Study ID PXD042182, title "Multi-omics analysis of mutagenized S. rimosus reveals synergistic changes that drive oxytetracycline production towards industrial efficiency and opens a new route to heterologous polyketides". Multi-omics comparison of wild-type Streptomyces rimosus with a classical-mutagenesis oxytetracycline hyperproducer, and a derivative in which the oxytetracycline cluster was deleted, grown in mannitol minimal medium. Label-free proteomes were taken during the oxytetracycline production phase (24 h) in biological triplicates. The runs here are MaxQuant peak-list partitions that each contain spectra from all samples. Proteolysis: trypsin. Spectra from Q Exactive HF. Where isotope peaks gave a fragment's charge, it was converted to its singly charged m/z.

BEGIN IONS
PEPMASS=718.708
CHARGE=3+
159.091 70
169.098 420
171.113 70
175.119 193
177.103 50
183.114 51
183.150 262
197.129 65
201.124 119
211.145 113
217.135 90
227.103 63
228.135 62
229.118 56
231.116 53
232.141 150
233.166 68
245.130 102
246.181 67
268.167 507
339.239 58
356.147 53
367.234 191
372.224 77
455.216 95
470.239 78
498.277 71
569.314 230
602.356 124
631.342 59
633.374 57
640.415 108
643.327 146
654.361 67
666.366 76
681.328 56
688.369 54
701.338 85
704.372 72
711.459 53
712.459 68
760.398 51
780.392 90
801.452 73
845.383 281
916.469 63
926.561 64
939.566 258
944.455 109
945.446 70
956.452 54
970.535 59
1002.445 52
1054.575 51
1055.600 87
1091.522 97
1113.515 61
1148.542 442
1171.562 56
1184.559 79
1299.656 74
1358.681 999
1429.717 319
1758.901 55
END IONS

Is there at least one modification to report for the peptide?
The answer is no.

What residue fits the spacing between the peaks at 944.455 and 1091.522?
The interval measures 147.067 and matches phenylalanine (F), residue mass 147.068.

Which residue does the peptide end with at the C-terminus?
That is lysine (K).

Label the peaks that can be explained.
ion	m/z
y2 +VK	246.18
y5 +HME	643.33
y7 +SD	845.38
y8 +V	944.46
y9 +F	1091.52
y10 +G	1148.54
y12 +PI	1358.68
y13 +A	1429.72
y16 +VVM	1758.90
b3 +AGV	228.14
internal VPA	268.17
internal VPAV	367.23
internal PAVVM	498.28
internal PAVVMA	569.31

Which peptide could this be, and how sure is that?
AGVPAVVMAPIGFVSDHMEVK - confident

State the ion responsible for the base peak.
m/z: 1358.681 | Ion: y12 | Description: the last 12 residues (PIGFVSDHMEVK), charge 1+

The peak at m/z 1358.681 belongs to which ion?
m/z 1358.681 is y12: the last 12 residues (PIGFVSDHMEVK), charge 1+.

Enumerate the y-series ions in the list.
y2, y5, y7, y8, y9, y10, y12, y13 and y16.

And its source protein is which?
Coproporphyrin III ferrochelatase (hemH, A0ABY3YYA2), residues 280 to 300.